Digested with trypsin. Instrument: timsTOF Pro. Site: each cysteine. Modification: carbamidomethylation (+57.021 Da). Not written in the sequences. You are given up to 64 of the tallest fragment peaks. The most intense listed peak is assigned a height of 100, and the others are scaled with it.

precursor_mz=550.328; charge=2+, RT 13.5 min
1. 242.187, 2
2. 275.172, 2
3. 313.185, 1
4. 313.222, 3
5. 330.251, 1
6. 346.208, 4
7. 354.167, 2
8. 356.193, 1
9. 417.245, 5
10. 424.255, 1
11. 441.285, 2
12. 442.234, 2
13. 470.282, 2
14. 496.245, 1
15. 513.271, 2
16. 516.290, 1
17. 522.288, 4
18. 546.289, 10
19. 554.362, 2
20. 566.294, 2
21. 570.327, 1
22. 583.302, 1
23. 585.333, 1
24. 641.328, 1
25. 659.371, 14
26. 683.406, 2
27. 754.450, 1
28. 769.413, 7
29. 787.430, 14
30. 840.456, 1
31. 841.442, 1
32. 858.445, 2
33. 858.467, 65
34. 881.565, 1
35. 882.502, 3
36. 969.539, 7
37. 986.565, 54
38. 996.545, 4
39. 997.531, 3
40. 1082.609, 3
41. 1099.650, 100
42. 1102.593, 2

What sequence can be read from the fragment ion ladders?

Since the precursor at m/z 550.328 has charge 2+, its neutral mass is 1098.641 Da.

Starting from water plus a proton (19.018), the y series reads from the C-terminus:
y? 275.172: +256.154 = a gap that may be K + Q (this step gives no order)
y? 346.208: +71.036 = A
y? 417.245: +71.037 = A
y? 546.289: +129.044 = E
y? 659.371: +113.082 = L/I
y? 787.430: +128.059 = Q
y? 858.467: +71.037 = A
y? 986.565: +128.098 = K
From the final y ion to the whole peptide (MH+): 113.08 = L/I

b ladder (N-terminus first), start = proton (1.007):
b2 242.187: +241.180 = a gap that may be K + L/I (this step gives no order)
b3 313.222: +71.035 = A
b4 441.285: +128.063 = Q
b5 554.362: +113.077 = L/I
b6 683.406: +129.044 = E
b7 754.450: +71.044 = A
b? 882.502: +128.052 = a gap that may be Q, or A + G (this step gives no order)
Gap from the last b ion to MH+ - H2O: 199.14 = a gap that may be A + K (this step gives no order)

From b 882.502, y 275.172 and the neutral mass: 57.02 = G

Result: LKAQLEAAG<gap 199.14>, incomplete where a mass is shown. Any L could be I.

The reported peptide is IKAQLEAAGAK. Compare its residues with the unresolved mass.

199.14 = AK (calculated 199.132)
The peptide's calculated mass is 1098.640 Da.

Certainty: 99%
Identified fragments:
| m/z | ion |
|---|---|
| 1099.650 | prec+ |
| 858.467 | y9+ |
| 986.565 | y10+ |
| 787.430 | y8+ |
| 659.371 | y7+ |
| 546.289 | y6+ |
| 769.413 | y8-H2O+ |
| 969.539 | y10-NH3+ |
| 417.245 | y5+ |
| 346.208 | y4+ |
| 313.222 | b3+ |
| 882.502 | b9+ |
| 275.172 | y3+ |
| 242.187 | b2+ |
| 441.285 | b4+ |
| 683.406 | b6+ |
| 554.362 | b5+ |
| 841.442 | y9-NH3+ |
| 754.450 | b7+ |
| 424.255 | b4-NH3+ |
| 313.185 | int. AQL |
| 840.456 | y9-H2O+ |